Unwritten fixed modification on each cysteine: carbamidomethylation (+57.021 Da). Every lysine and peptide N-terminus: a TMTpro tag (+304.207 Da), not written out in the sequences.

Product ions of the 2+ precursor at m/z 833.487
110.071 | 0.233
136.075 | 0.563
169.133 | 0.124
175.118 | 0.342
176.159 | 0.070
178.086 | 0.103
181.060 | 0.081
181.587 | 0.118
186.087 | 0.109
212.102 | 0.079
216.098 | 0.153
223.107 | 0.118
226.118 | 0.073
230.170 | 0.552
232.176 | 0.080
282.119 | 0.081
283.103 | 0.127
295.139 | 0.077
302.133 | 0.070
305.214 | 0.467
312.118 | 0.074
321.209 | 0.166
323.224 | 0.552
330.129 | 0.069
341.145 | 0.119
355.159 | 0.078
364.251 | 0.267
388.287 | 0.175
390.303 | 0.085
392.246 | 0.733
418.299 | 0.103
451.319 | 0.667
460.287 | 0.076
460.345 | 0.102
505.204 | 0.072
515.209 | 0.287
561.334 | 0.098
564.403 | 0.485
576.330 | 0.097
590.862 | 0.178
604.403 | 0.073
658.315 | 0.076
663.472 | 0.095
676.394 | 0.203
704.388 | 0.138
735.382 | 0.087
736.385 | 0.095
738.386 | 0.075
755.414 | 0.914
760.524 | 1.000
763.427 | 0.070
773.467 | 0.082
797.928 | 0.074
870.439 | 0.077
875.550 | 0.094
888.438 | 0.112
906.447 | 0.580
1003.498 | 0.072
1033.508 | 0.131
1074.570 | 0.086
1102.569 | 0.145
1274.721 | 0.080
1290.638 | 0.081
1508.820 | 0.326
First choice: SPSQSDPVLK
ID confidence: very strong
Calculated monoisotopic mass: 1664.9594 Da
Peak labels:
m/z 305.214: cleaved tag
m/z 364.251: a1
m/z 392.246: b1
m/z 451.319: y1
m/z 515.209: internal-PSQSD
m/z 564.403: y2
m/z 576.330: b3
m/z 663.472: y3
m/z 676.394: a4
m/z 704.388: b4
m/z 760.524: y4
m/z 875.550: y5
m/z 888.438: b6-H2O
m/z 906.447: b6
m/z 1003.498: b7
m/z 1074.570: a8
m/z 1102.569: b8
m/z 1274.721: y9

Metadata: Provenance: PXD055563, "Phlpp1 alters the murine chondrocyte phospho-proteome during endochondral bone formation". Species of origin: Mus musculus. Proteins were proteolysed with trypsin. Mass spectrometer used: Orbitrap Fusion Lumos.